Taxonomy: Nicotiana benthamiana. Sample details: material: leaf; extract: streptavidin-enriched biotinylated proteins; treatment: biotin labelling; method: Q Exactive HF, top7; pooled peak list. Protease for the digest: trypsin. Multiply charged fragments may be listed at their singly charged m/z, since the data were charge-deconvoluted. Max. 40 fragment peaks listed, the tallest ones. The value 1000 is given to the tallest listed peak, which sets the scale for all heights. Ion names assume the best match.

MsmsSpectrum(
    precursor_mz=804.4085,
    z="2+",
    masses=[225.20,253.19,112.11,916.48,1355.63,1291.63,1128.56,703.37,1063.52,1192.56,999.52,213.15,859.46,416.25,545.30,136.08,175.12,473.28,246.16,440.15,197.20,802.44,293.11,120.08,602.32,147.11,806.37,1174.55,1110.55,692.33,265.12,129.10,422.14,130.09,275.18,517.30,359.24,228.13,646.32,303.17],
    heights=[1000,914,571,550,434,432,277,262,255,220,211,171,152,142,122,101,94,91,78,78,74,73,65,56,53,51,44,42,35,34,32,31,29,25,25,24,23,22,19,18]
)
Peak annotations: {"175.12": "y1 +R", "246.16": "y2 +A", "359.24": "y3 +I", "473.28": "y4 +N", "602.32": "y5 +E", "703.37": "y6 +T", "802.44": "y7 +V", "859.46": "y8 +G", "916.48": "y9 +G", "1063.52": "y10 +M(ox)", "1192.56": "y11 +E", "1355.63": "y12 +Y", "253.19": "b2 +(+26)-IL", "416.25": "b3 +Y", "545.30": "b4 +E", "692.33": "b5 +M(ox)", "806.37": "b7 +GG", "999.52": "y10-CH4SO", "1128.56": "y11-CH4SO", "1174.55": "y11-H2O", "1291.63": "y12-CH4SO", "112.11": "a1", "225.20": "a2", "517.30": "a4", "228.13": "internal NI", "265.12": "internal YE-CO", "293.11": "internal YE", "422.14": "internal YEM(ox)-H2O", "440.15": "internal YEM(ox)", "136.08": "immonium Y"}
Proposed peptide: (+26)-ILYEM(ox)GGVTENIAR
Confidence in the match: very likely
Close rivals: none
Theoretical neutral mass: 1606.8025 Da; Mass error: -0.0 ppm; Intensity explained: 93%; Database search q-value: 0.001; Protein: Large ribosomal subunit protein uL16c (rpl16, Q3C1L8); Residues: 102-115; Neutral mass: 1606.802 Da